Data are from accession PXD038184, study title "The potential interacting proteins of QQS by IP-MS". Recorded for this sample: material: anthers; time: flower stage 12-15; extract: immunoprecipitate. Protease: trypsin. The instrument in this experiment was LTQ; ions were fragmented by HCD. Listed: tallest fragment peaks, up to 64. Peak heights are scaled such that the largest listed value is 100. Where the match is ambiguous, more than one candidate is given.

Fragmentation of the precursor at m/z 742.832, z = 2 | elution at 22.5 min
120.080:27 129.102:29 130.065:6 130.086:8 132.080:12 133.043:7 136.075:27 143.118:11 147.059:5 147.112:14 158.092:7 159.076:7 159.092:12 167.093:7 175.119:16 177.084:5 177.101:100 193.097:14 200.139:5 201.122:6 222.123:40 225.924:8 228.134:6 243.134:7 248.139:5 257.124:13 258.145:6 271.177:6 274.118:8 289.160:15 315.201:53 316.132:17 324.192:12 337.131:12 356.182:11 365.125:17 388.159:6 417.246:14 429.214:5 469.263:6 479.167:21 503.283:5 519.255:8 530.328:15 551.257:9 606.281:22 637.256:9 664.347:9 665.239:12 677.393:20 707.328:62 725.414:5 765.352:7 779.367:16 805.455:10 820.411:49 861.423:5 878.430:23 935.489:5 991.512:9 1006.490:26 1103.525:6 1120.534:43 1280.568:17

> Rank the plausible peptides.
{"(cam)-FC(cam)NWITSTENR": "highly likely"}

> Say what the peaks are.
{"120.08": "Imm-F", "133.04": "Imm-C(cam)", "158.09": "y1-NH3", "159.09": "Imm-W", "175.12": "y1", "177.10": "a1", "289.16": "y2", "337.13": "a2", "365.13": "b2", "479.17": "b3", "519.26": "y4", "606.28": "y5", "637.26": "a4", "665.24": "b4", "707.33": "y6", "820.41": "y7", "1006.49": "y8", "1120.53": "y9", "1280.57": "y10"}

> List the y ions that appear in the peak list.
y1, y2, y4, y5, y6, y7, y8, y9 and y10.